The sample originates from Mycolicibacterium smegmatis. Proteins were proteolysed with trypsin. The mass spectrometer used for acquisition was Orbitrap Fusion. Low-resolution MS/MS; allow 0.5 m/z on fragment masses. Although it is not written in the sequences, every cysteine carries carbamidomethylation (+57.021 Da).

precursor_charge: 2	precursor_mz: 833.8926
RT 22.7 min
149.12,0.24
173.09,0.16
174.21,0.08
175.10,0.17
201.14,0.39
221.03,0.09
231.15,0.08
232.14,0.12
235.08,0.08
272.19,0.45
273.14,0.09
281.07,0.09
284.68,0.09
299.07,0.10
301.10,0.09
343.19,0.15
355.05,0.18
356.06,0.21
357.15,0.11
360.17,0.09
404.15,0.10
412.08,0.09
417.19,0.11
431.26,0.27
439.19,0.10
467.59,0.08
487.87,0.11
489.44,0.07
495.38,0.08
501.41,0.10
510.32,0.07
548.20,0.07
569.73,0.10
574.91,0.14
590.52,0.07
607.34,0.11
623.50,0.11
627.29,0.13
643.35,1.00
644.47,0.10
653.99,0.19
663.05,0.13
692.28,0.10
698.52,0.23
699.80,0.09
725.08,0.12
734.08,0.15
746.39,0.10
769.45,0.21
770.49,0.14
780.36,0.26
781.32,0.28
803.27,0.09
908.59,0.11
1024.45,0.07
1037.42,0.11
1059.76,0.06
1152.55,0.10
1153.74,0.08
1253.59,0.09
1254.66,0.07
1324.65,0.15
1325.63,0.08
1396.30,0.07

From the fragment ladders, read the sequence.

Precursor m/z 833.8926, charge 2+, neutral mass 1665.771 Da.

y series, read from the C-terminus, beginning at water plus a proton (19.018):
y1 175.10: +156.08 = R
y2 232.14: +57.04 = G
y3 360.17: +128.03 = K/Q
y4 431.26: +71.09 = A
y6 643.35: +212.09 = a gap that may be D + P, or L/I + V (this step gives no order)
y7 780.36: +137.01 = H
y8 908.59: +128.23 = K/Q
y9 1037.42: +128.83 = E
y10 1152.55: +115.13 = D
y11 1253.59: +101.04 = T
y12 1324.65: +71.06 = A
The gap from the last y ion to the whole peptide (MH+) is 342.13, which corresponds to a gap that may be R + W (this step gives no order)

Reading the b ions from the N-terminus, with a proton (1.007) as the start:
b2 201.14: +200.13 = a gap that may be A + E, or L/I + S, or T + V (this step gives no order)
b3 272.19: +71.05 = A
b4 343.19: +71.00 = A
b ion 1024.45: +681.26 = a gap (residues unknown)

These singly charged ions give only part of the sequence: <200.13>AAATDE(K/Q)H<212.09>A(K/Q)GR.

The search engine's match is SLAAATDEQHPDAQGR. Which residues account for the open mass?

200.13 Da is SL, whose residues add up to 200.116.
212.09 Da is PD, whose residues add up to 212.080.
Peptide mass: 1665.771 Da (calculated).

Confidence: 99%
What each peak is:
y6	643.35
b3	272.19
b2	201.14
y4	431.26
y7	780.36
y13^2	698.52
y1	175.10
a2	173.09
b4	343.19
y14^2	734.08
y12	1324.65
y11^2	627.29
y12^2	663.05
y2	232.14
y9	1037.42
y8	908.59
y10	1152.55
y6 isotope	644.47
y3	360.17
y11	1253.59
y10 isotope	1153.74
y12 isotope	1325.63
y9-H2O^2	510.32
b10	1024.45
y11 isotope	1254.66